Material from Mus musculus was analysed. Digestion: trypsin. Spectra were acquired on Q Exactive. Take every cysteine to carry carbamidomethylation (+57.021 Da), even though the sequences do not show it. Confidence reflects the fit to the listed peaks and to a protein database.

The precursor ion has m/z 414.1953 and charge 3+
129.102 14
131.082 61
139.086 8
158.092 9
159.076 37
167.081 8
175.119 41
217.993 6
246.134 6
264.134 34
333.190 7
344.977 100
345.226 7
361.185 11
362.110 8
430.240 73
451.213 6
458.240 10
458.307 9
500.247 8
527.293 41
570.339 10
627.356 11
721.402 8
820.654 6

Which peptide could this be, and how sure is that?
  SAPPS[Phospho]PPPPGTR - almost certain, 98%

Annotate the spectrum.
a2 131.082, y1-NH3 158.092, b2 159.076, y1 175.119, y3 333.190, internal PPS[Phospho] 362.110, y4 430.240, y5 527.293, y7 721.402